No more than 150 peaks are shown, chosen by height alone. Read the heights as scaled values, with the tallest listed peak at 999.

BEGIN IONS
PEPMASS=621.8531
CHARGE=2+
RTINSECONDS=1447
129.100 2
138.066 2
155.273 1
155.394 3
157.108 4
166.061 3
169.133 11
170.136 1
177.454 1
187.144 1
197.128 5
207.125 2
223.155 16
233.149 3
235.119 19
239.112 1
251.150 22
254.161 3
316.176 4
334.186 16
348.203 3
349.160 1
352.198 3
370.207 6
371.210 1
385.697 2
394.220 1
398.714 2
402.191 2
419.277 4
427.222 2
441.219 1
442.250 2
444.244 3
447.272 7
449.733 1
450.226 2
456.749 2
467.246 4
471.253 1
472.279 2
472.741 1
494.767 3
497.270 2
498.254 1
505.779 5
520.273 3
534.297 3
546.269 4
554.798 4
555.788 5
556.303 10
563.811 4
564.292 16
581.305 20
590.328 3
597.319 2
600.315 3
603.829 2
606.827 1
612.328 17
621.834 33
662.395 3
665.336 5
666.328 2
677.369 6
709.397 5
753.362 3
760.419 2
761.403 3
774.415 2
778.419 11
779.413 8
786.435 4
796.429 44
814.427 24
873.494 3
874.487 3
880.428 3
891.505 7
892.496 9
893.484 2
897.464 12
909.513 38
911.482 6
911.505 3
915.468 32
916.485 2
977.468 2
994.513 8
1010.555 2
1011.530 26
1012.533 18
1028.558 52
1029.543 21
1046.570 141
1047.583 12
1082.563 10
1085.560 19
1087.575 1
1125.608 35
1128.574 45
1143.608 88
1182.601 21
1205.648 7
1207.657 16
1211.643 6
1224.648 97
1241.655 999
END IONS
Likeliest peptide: VPHLSKPNHTL
Est. probability: 0.99
Also possible: n/a
Molecular formula: C56H91N17O15
Calculated mass: 1241.6881 Da
Error: +2.9 ppm
Explained intensity: 22%
Bond coverage: 8 of 10
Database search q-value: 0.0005
Labelled peaks: 1046.57 -> y9, 1028.56 -> y9-H2O, 796.43 -> y7, 909.51 -> y8, 1125.61 -> y10-H2O, 1029.54 -> y9-NH3, 581.31 -> y5, 334.19 -> b3, 1047.58 -> y9 M+1, 778.42 -> y7-H2O, 169.13 -> a2, 556.30 -> b10++, 891.51 -> y8-H2O, 447.27 -> b4, 370.21 -> y3, 505.78 -> b9++, 709.40 -> y6, 197.13 -> b2, 316.18 -> b3-H2O, 419.28 -> a4, 873.49 -> b8, 348.20 -> internal PHL, 352.20 -> y3-H2O, 662.40 -> b6, 233.15 -> y2, 534.30 -> b5, 497.27 -> b9-NH3++, 1010.56 -> b9, 398.71 -> y7++, 349.16 -> internal PNH, 371.21 -> y3 M+1, 170.14 -> a2 M+1

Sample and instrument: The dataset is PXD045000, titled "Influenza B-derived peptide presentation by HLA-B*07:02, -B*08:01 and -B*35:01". Sampled organism(s): Homo sapiens. Sample details: strain: C1R.B*07:02; material: B-lymphoblastoid cells; genotype: transfected with HLA-B*07:02; treatment: uninfected; extract: HLA class I peptides immunopurified with W6/32 antibody; fraction: pool 2. A protease was not used on the sample before the peptides were measured. The spectra were recorded on Q Exactive.